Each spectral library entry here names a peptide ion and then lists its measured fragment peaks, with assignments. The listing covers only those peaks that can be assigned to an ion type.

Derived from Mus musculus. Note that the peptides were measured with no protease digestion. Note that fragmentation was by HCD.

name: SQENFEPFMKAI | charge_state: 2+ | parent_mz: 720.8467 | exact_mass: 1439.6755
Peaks
104.054	4 (Imm-M)
120.081	21 (Imm-F)
132.102	11 (y1)
188.103	5 (a2)
198.088	8 (b2-H2O)
199.072	20 (b2-NH3)
200.140	5 (int KA)
203.140	13 (y2)
216.098	100 (b2)
217.134	9 (int PF-CO)
226.083	4 (int EN-H2O)
244.093	8 (int EN)
245.129	25 (int PF)
258.109	6 (int QE)
260.143	30 (int MK)
262.119	6 (int NF)
277.119	8 (int FE)
327.131	5 (b3-H2O)
328.115	9 (b3-NH3)
331.181	4 (int MKA)
331.235	45 (y3)
345.141	19 (b3)
373.151	6 (int ENF-H2O)
376.170	19 (int PFM)
391.162	9 (int ENF)
442.158	9 (b4-NH3)
459.184	6 (b4)
462.276	13 (y4)
504.265	33 (int PFMK)
575.302	20 (int PFMKA)
589.226	6 (b5-NH3)
606.253	11 (b5)
706.397	52 (y6)
717.285	4 (b6-H2O)
718.268	5 (b6-NH3)
735.296	5 (b6)
817.429	8 (y7-H2O)
835.440	7 (y7)
982.509	6 (y8)
1096.552	8 (y9)
1225.595	13 (y10)
P(correct): 0.99

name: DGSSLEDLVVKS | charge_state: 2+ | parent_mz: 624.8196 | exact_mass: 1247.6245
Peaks
145.061	47 (a2)
173.056	57 (b2)
217.119	10 (y2-NH3)
232.093	18 (a3)
234.145	100 (y2)
242.078	31 (b3-H2O)
260.088	25 (b3)
328.187	17 (int DLV)
329.110	30 (b4-H2O)
333.214	44 (y3)
358.161	21 (int LED)
432.283	20 (y4)
442.194	11 (b5-H2O)
457.230	22 (int EDLV)
545.367	12 (y5)
660.394	20 (y6)
789.437	52 (y7)
902.521	30 (y8)
989.553	24 (y9)
P(correct): 0.99

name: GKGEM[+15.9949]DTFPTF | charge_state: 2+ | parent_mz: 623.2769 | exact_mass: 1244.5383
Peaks
120.081	100 (Imm-F)
166.087	61 (y1)
186.124	19 (b2)
249.124	16 (y2-H2O)
267.134	41 (y2)
334.107	6 (int GEM[+15.9949])
346.177	46 (y3-H2O)
364.187	100 (y3)
614.272	7 (precursor-H2O(2+))
634.252	8 (b6)
717.288	7 (b7-H2O)
735.299	11 (b7)
818.370	30 (b8-CH4SO)
854.373	7 (a8)
864.357	20 (b8-H2O)
882.368	68 (b8)
1062.458	7 (b10-H2O)
1080.469	7 (b10)
P(correct): 0.99

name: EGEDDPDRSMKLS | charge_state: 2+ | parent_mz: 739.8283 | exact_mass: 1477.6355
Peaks
102.055	29 (a1)
104.053	8 (Imm-M)
169.061	16 (b2-H2O)
187.071	19 (b2)
201.123	9 (y2-H2O)
219.134	30 (y2)
245.077	14 (int ED)
260.143	8 (int MK)
298.103	22 (b3-H2O)
316.114	9 (b3)
347.229	18 (y3)
413.131	16 (b4-H2O)
431.141	8 (b4)
467.245	24 (y8(2+))
524.758	8 (y9(2+))
528.158	14 (b5-H2O)
546.168	26 (b5)
582.272	8 (y10(2+))
630.762	25 (b11(2+))
675.304	11 (y12(2+))
678.298	53 (b12-H2O(2+))
687.304	100 (b12(2+))
715.356	43 (int PDRSMK)
721.403	12 (y6)
730.820	65 (precursor-H2O(2+))
933.482	54 (y8)
983.370	8 (b9-H2O)
1001.380	7 (b9)
1048.510	11 (y9)
1104.426	8 (a10)
1114.411	29 (b10-H2O)
1132.422	36 (b10)
1163.535	8 (y10)
1242.506	8 (b11-H2O)
1260.517	20 (b11)
P(correct): 0.99